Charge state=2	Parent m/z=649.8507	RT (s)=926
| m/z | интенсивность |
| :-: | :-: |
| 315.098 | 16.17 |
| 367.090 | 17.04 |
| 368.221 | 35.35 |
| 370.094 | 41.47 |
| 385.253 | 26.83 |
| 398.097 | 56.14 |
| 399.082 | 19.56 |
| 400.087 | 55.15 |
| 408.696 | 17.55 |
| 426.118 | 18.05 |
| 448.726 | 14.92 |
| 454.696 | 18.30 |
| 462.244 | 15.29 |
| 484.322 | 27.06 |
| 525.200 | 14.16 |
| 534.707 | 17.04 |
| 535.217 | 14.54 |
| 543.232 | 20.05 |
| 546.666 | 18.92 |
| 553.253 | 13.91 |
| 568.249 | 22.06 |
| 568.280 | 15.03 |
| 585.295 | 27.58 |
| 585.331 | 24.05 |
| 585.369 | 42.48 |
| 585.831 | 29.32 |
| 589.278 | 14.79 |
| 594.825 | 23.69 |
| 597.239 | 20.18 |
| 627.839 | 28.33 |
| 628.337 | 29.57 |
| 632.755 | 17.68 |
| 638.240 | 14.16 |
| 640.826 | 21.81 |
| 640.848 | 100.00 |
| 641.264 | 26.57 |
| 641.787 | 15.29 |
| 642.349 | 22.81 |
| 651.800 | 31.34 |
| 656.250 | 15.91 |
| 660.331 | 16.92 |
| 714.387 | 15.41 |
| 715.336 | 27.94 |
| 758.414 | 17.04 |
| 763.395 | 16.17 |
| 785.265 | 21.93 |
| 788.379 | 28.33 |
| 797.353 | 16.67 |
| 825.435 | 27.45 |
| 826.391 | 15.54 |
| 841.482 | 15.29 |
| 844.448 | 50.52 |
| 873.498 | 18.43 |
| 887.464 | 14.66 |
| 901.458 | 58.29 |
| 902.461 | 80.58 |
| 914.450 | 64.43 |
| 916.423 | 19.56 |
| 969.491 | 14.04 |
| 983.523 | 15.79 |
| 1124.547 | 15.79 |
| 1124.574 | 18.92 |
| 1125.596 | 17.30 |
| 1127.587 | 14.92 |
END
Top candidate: EGIREETVPLR - 0.99
PTMs: none; Formula: C55H95N17O19; Calculated mass: 1297.6990 Da; Error: -9.4 ppm; Explained intensity: 23%; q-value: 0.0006
Assignments: y3 (385.253); b8-H2O++ (448.726); y4 (484.322); b5 (585.295); y10++ (585.331); y5 (585.369); y10++ isotope (585.831); parent-H2O++ (640.848); y7-H2O (825.435); b8 (914.450)

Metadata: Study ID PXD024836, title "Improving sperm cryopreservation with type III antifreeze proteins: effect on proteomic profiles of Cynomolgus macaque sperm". The sample: organism: Macaca fascicularis; material: sperm. The protease used was trypsin. Run on timsTOF Pro.